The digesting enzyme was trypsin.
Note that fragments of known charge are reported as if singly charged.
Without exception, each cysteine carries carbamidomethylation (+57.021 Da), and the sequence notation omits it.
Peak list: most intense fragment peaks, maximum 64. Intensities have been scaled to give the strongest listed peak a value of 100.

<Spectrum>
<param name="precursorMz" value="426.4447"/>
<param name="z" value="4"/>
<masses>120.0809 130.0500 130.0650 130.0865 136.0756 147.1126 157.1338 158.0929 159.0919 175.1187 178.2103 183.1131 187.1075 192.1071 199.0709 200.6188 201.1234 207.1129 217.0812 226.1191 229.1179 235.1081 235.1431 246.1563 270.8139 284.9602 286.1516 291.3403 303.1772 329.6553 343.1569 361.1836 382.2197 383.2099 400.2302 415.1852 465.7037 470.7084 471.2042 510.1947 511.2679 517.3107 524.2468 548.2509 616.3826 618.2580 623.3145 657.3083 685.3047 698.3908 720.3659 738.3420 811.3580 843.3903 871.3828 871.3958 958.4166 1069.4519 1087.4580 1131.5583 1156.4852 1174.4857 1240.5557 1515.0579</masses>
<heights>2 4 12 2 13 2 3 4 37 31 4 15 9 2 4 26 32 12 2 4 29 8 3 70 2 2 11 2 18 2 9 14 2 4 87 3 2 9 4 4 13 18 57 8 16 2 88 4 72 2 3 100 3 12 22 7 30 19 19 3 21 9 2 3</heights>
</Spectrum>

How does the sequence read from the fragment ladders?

Taking the precursor at m/z 426.4447 with its charge of 4+, we get a neutral mass of 1701.750 Da.

Take water plus a proton (19.018) as the start and read the y series from the C-terminus:
y1 175.1187: +156.1009 = R
y2 303.1772: +128.0585 = Q
y3 400.2302: +97.0530 = P
From the last y ion up to MH+: 1302.53 = an unresolved gap

b ions read from the N-terminal end; the starting point is a proton (1.007):
b? 548.2509: +547.2436 = an unresolved gap
b? 685.3047: +137.0538 = H
b? 871.3828: +186.0781 = W
b? 958.4166: +87.0338 = S
b? 1087.4580: +129.0414 = E
b? 1174.4857: +87.0277 = S

From b 1174.4857, y 400.2302 and the neutral mass: 129.05 = E

Together the steps give <547.2436>HWSESEPQR, with each open stretch written as its mass.

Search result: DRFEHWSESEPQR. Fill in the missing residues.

The gap of 547.2436 is DRFE, calculated 547.239.
Its calculated mass is 1701.750 Da, and the precursor gives 1701.750.

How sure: 99%
Fragment matches: {"120.0809": "immonium F", "158.0929": "y1-17", "159.0919": "immonium W", "175.1187": "y1", "192.1071": "y3-17^2", "199.0709": "int(SE-18)", "200.6188": "y3^2", "217.0812": "int(SE)", "226.1191": "int(PQ)", "286.1516": "y2-17", "303.1772": "y2", "343.1569": "b5^2", "382.2197": "y3-18", "400.2302": "y3", "470.7084": "b7-18^2", "548.2509": "b4", "657.3083": "a5", "685.3047": "b5", "843.3903": "a6", "871.3828": "b6", "958.4166": "b7", "1069.4519": "b8-18", "1087.4580": "b8", "1156.4852": "b9-18", "1174.4857": "b9"}